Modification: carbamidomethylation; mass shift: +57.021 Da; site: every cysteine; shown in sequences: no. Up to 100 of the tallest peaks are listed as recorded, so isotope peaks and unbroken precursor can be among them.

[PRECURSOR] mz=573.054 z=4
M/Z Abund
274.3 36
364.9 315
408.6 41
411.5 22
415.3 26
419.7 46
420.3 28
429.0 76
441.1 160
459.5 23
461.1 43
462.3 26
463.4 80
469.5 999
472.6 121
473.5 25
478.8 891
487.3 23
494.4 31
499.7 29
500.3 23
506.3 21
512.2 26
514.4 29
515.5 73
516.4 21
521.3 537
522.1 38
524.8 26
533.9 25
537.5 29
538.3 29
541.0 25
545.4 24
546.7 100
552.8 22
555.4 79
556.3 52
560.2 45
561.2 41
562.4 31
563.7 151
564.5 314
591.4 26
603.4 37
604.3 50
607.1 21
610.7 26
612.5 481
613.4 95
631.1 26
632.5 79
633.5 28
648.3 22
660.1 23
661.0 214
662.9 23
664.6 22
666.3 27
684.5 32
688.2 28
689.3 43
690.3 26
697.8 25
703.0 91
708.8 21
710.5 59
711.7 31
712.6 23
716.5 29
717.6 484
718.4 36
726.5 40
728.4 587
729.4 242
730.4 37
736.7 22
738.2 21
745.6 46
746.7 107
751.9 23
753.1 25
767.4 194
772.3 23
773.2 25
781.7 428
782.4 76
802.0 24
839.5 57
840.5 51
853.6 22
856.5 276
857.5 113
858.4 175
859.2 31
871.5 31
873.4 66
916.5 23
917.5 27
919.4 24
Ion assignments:
ion	m/z
y7++	364.9
b11+++	441.1
y4	461.1
b12+++	478.8
b13+++	521.3
b10++	612.5
b11++	661.0
b12++	717.6
y7	728.4
y7 iso1	729.4
b13++	781.7
y8	856.5
y8 iso1	857.5
b15++	858.4
Best hit: EHVETRPLFNPIQPGIEQGK
Estimated probability: 90%
Chemical formula: C102H161N29O31 | Share of listed intensity explained: 51% | Bond coverage: 6 of 19 | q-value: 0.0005 | Order not shown by the fragments: E1-N10, P14-G15, E17-K20

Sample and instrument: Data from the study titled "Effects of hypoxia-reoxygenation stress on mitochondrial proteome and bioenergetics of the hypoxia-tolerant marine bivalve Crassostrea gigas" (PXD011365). The sample originates from Magallana gigas. Sample conditions: material: gill mitochondria; extract: phosphoprotein-enriched mitochondrial proteins. Peptides were generated by digestion with trypsin. Fragment m/z values are accurate only to about 0.5.